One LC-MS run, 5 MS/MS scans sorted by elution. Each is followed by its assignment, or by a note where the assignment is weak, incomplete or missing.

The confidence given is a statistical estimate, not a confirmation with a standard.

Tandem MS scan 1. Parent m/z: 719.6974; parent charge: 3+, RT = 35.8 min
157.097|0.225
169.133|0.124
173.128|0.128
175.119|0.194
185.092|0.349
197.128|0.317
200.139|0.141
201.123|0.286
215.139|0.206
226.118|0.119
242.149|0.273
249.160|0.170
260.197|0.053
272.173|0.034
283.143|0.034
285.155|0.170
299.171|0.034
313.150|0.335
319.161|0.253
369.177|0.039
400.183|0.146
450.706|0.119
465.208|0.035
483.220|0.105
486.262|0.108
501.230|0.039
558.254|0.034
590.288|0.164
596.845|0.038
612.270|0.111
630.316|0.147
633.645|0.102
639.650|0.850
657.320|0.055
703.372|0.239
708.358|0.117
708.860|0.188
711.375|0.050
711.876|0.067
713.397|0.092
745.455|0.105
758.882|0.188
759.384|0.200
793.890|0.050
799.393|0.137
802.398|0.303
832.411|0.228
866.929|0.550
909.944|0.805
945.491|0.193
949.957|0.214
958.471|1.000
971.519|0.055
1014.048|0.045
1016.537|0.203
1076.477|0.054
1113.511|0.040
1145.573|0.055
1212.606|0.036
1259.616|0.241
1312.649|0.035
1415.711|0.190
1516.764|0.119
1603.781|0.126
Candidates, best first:
1. AAVPSGASTGVNEALELRDGDK (prob. 75%)
2. something else (prob. 25%)
Ions assigned:
m/z 958.471: y19^2
m/z 909.944: y18^2
m/z 185.092: int(PS)
m/z 313.150: int(PSGA)
m/z 197.128: int(VP)
m/z 802.398: y15^2
m/z 242.149: b3
m/z 319.161: y3
m/z 1259.616: y11
m/z 703.372: y6
m/z 832.411: y7
m/z 157.097: int(GV)
m/z 949.957: y19-NH3^2
m/z 1016.537: y9
m/z 759.384: y14^2 M+1
m/z 945.491: y8
m/z 1415.711: y13
m/z 758.882: y14^2
m/z 708.860: y13^2 M+1
m/z 590.288: y5
m/z 630.316: y11^2
m/z 400.183: int(GVNE)
m/z 799.393: b10
m/z 1603.781: y15
m/z 169.133: int(VP-CO)
m/z 1516.764: y14
m/z 708.358: y13^2
m/z 1145.573: y10
m/z 793.890: y15-NH3^2
m/z 501.230: int(PSGAST)

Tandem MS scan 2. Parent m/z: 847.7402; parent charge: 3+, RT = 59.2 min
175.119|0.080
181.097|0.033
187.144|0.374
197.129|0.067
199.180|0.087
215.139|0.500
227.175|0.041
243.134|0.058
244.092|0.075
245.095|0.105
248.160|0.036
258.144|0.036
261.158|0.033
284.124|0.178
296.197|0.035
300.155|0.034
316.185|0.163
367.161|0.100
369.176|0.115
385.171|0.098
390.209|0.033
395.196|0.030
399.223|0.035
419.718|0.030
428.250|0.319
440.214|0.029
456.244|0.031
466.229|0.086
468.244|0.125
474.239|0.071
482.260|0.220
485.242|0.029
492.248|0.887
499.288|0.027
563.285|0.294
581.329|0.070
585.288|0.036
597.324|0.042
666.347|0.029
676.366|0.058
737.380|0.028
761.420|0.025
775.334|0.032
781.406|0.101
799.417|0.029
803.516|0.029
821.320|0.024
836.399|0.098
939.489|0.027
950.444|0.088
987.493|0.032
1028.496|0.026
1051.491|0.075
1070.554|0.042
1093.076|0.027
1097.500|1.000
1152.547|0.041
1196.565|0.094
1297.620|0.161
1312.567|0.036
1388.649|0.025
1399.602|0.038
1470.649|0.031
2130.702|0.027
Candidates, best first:
1. TLTPADTVISAASC(cam)TTNC(cam)LAPM(ox)TK picked at isotope +1 (prob. 99%)
Chemical formula: C104H178N28O39S3; Monoisotopic mass: 2539.1968 Da
Ions assigned:
m/z 492.248: y4
m/z 215.139: b2
m/z 187.144: a2
m/z 428.250: y4-CH4SO
m/z 563.285: y5
m/z 284.124: int(PAD)
m/z 316.185: b3
m/z 245.095: int(PM(ox))
m/z 781.406: b8-H2O
m/z 385.171: int(TPAD)
m/z 836.399: y7
m/z 950.444: y8
m/z 1051.491: y9
m/z 474.239: y4-H2O
m/z 197.129: b2-H2O
m/z 676.366: y6
m/z 597.324: int(PADTVI)
m/z 1152.547: y10
m/z 1399.602: y12
m/z 1312.567: y11
m/z 248.160: y2
m/z 987.493: y9-CH4SO
m/z 1470.649: y13
m/z 395.196: y3
m/z 799.417: b8
m/z 499.288: y5-CH4SO

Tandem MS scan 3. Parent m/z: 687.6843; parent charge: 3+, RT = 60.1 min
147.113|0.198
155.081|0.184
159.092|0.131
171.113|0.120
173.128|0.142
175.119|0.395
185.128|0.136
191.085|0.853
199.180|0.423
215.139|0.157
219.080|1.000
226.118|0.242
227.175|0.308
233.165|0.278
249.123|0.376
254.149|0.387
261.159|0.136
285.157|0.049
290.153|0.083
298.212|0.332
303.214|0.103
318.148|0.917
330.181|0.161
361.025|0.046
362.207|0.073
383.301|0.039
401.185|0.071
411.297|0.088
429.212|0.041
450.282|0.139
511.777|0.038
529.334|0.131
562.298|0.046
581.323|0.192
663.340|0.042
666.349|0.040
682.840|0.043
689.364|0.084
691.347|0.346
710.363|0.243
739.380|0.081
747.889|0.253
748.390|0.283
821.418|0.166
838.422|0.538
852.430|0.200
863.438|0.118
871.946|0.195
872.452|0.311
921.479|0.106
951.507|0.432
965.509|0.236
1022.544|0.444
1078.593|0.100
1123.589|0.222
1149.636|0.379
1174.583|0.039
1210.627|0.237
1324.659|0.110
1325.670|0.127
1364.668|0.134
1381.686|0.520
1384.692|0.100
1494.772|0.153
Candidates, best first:
1. M(ox)AVTFIGNSTAIQEMFKR picked at isotope +1 (prob. 85%)
2. MSVTFIGNSTAIQEMFKR picked at isotope +1 (prob. 15%)
More than one sequence is compatible with the scan.
Chemical formula: C90H146N24O27S2; Monoisotopic mass: 2059.0231 Da
Ions assigned (first sequence):
m/z 219.080: b2
m/z 318.148: b3
m/z 191.085: a2
m/z 838.422: y6
m/z 1381.686: y12
m/z 1022.544: y8
m/z 951.507: y7
m/z 175.119: y1
m/z 254.149: b3-CH4SO
m/z 249.123: int(TF)
m/z 691.347: y12^2
m/z 872.452: y15^2 M+1
m/z 748.390: y13^2 M+1
m/z 233.165: int(FI-CO)
m/z 747.889: y13^2
m/z 710.363: y5
m/z 1210.627: y10
m/z 1123.589: y9
m/z 871.946: y15^2
m/z 581.323: y4
m/z 155.081: b2-CH4SO
m/z 821.418: y14^2
m/z 1494.772: y13
m/z 450.282: y3
m/z 185.128: int(AI)
m/z 261.159: int(FI)
m/z 1364.668: y12-NH3
m/z 1325.670: y11 M+1
m/z 171.113: int(AV)
m/z 863.438: y15-NH3^2
m/z 1324.659: y11
m/z 921.479: y16^2
m/z 303.214: y2
m/z 290.153: a3
m/z 739.380: y13-NH3^2
m/z 362.207: int(TFI)
m/z 401.185: b4-H2O
m/z 285.157: int(IGN)
m/z 562.298: y9^2
m/z 682.840: y12-NH3^2
m/z 511.777: y8^2

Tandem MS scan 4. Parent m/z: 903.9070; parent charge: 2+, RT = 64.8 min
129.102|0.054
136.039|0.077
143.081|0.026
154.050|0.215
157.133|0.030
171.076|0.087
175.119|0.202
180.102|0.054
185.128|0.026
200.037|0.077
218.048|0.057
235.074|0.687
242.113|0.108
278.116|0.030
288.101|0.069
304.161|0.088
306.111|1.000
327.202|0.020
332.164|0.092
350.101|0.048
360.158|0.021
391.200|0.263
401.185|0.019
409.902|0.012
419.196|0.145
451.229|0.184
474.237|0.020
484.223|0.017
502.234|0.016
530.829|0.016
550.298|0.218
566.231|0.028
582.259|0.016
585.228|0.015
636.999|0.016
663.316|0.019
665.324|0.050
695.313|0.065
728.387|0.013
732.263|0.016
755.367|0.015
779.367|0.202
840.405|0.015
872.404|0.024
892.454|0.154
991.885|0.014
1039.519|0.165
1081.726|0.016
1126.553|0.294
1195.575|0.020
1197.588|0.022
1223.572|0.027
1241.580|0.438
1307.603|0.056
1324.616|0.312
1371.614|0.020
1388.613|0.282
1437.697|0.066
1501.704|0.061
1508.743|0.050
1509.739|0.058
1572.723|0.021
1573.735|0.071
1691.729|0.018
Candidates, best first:
1. SM(ox)N(deam)IMSSFVNDLFER (prob. 90%)
Chemical formula: C77H119N19O27S2; Monoisotopic mass: 1805.7964 Da
Ions assigned:
m/z 306.111: int(MSS)
m/z 235.074: b2
m/z 1126.553: y9
m/z 175.119: y1
m/z 451.229: y3
m/z 1039.519: y8
m/z 892.454: y7
m/z 419.196: int(IMSS)
m/z 332.164: int(IMS)
m/z 304.161: y2
m/z 171.076: b2-CH4SO
m/z 288.101: int(MSS-H2O)
m/z 350.101: b3
m/z 1572.723: y13
m/z 360.158: int(N(deam)IM)
m/z 1195.575: y10-H2O

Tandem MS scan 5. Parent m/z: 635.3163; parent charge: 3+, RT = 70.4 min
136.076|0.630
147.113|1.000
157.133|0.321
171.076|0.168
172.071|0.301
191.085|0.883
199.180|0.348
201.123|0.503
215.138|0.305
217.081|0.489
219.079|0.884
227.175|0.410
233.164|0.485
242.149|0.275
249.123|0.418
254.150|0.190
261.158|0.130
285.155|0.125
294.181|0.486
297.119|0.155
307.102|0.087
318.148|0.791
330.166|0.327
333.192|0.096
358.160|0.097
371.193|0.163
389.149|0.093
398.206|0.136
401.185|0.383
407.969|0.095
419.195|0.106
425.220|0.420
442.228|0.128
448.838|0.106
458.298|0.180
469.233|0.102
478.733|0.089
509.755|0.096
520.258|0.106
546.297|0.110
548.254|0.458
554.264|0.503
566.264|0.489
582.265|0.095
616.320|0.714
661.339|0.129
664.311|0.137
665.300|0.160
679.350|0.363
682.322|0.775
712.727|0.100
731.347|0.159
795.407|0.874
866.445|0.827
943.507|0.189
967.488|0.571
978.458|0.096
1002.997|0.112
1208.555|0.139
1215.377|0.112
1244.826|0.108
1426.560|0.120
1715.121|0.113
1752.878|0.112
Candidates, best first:
1. MSVTFIGNSTAIQEMFK (prob. 50%)
2. M(ox)AVTFIGNSTAIQEMFK (prob. 40%)
More than one sequence is compatible with the scan.
Ions assigned (first sequence):
m/z 147.113: y1
m/z 219.079: b2
m/z 191.085: a2
m/z 795.407: y6
m/z 866.445: y7
m/z 318.148: b3
m/z 682.322: y5
m/z 967.488: y8
m/z 201.123: int(VT)
m/z 554.264: y4
m/z 566.264: b5
m/z 294.181: y2
m/z 233.164: int(FI-CO)
m/z 548.254: b5-H2O
m/z 425.220: y3
m/z 249.123: int(TF)
m/z 401.185: b4-H2O
m/z 679.350: b6
m/z 172.071: int(GN)
m/z 242.149: int(IQ)
m/z 371.193: int(IQE)
m/z 665.300: y5-NH3
m/z 1208.555: y11-NH3
m/z 664.311: y5-H2O
m/z 398.206: y6^2
m/z 261.158: int(FI)
m/z 661.339: b6-H2O
m/z 442.228: int(AIQE)
m/z 285.155: int(IGN)
m/z 419.195: b4
m/z 389.149: int(QEM)

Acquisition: Enzyme used for proteolysis: trypsin. The experiment used Q Exactive HF as its mass spectrometer.